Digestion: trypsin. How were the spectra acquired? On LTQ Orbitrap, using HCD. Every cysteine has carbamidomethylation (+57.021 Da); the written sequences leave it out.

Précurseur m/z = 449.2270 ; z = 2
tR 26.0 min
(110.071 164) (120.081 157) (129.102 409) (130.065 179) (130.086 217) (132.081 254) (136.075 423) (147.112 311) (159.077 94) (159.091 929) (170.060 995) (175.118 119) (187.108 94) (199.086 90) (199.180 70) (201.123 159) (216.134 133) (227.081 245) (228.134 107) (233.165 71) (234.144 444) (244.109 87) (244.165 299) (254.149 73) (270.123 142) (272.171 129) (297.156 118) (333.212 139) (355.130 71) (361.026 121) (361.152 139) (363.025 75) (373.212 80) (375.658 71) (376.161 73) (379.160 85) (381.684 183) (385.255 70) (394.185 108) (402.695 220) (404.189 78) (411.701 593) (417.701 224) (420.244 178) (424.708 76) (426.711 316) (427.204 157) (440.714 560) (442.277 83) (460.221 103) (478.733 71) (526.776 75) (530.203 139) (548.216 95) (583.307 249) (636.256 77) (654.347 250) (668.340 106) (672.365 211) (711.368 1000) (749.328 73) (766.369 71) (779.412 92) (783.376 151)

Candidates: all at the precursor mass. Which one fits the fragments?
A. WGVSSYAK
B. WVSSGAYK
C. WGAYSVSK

C, peptide WGAYSVSK.

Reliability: 0.99
Peak annotations: y1-18 129.102, y1-17 130.086, imm Y 136.075, y1 147.112, imm W 159.091, y2-18 216.134, y2 234.144, b2 244.109, y3 333.212, internal-GAYS 379.160, y4 420.244, p-17^2 440.714, y5 583.307, y6 654.347, y7 711.368